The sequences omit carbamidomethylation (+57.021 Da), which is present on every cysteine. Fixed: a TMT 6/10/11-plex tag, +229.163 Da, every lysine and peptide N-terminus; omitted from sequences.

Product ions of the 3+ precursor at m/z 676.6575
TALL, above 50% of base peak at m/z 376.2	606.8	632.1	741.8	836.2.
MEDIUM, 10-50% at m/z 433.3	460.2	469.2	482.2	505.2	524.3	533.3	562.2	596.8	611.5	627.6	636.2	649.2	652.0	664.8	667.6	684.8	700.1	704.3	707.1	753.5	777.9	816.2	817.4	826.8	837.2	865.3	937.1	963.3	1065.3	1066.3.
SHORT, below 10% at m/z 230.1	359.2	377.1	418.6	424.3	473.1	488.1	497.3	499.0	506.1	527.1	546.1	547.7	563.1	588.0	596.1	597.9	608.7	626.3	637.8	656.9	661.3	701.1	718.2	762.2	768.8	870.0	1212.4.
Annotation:
376.2: y1
505.2: y2
562.2: y3
649.2: y4
816.2: y5
963.3: y6
482.2: y6 2+
546.1: y7 2+
596.8: y8 2+
661.3: y9 2+
636.2: b3
707.1: b4
418.6: b5 2+
937.1: b6
469.2: b6 2+
1065.3: b7
533.3: b7 2+
1212.4: b8
606.8: b8 2+
826.8: b12 2+
718.2: y5-H3PO4
865.3: y6-H3PO4
433.3: y6-H3PO4 2+
473.1: y6-H2O 2+
497.3: y7-H3PO4 2+
547.7: y8-H3PO4 2+
460.2: b6-H2O 2+
524.3: b7-H2O 2+
684.8: b10-H3PO4 2+
777.9: b12-H3PO4 2+
762.2: y11 2+ or b11 2+
836.2: b5 or y12 2+
377.1: y1 isotope
506.1: y2 isotope
563.1: y3 isotope
817.4: y5 isotope
1066.3: b7 isotope
First choice: QFMAETQFS(+79.97)SGEK
Match probability: 75%
Competing matches: QFMAETQFSS(+79.97)GEK (25%)
Protein match: Caprin-1 (Caprin1, Q60865)

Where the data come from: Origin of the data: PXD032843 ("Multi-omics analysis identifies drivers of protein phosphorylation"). The sample originates from Mus musculus. The sample: strain: Collaborative Cross strains (mixed in multiplex); material: liver; treatment: fasted 6 hours; extract: Fe-NTA phosphopeptide enrichment; multiplexed samples: male and female mice of 58 Collaborative Cross strains plus pooled reference. The enzyme used for digestion was trypsin. MS/MS fragmentation: CID. Fragment tolerance: 0.5 m/z.